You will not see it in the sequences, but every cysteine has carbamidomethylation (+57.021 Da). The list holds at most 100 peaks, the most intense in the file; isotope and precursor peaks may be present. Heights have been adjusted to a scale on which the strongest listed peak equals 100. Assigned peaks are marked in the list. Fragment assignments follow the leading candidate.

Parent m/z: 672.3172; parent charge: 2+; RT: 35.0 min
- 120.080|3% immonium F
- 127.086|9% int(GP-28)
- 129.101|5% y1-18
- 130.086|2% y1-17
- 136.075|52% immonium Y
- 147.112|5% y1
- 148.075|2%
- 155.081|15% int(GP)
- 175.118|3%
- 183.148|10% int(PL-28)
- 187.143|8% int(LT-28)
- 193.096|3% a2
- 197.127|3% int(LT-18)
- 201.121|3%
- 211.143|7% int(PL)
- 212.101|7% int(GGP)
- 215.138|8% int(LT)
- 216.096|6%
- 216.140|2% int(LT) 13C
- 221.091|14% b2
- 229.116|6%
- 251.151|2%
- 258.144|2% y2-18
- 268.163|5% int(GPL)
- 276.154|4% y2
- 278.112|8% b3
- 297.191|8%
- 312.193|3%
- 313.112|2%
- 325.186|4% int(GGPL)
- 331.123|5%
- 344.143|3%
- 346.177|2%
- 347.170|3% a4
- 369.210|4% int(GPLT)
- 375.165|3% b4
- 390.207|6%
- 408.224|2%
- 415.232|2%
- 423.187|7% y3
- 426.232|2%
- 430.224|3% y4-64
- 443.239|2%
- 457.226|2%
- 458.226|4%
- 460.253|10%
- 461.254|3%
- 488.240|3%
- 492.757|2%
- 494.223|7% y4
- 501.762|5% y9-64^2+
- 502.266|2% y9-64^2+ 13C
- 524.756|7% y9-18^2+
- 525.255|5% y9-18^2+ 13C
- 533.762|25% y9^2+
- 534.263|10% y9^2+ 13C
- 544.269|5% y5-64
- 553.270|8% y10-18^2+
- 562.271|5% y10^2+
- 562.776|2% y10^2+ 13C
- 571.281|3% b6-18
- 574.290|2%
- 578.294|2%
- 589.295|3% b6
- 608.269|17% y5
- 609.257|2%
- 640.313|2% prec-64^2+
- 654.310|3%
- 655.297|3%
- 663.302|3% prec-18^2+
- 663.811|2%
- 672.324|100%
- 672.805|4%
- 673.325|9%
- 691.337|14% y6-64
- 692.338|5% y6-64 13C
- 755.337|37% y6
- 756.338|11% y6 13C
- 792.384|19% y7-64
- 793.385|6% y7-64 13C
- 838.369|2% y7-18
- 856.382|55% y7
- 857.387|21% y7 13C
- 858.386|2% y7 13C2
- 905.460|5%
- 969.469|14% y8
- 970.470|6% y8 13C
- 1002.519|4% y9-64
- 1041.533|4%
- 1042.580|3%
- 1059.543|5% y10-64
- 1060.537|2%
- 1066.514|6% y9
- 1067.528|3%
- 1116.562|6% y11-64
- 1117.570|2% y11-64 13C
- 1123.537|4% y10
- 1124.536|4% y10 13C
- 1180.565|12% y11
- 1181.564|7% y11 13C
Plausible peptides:
1. YGGPLTFNAM[Oxidation]EK: 99%
Mods: oxidation on M10; Monoisotopic mass: 1342.6227 Da; Precursor error: -2.2 ppm; Backbone bonds with an ion: 11 of 11; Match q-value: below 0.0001; Protein's organism: Caenorhabditis elegans; Order not shown by the fragments: none

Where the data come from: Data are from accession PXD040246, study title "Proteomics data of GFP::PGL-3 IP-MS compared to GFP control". Organism(s): Caenorhabditis elegans. Sample conditions: material: embryos; treatment: heat stress (26 °C); extract: GFP-Trap immunoprecipitation. Digestion was done with trypsin. Fragment spectra were generated by HCD and measured on Orbitrap Exploris 480.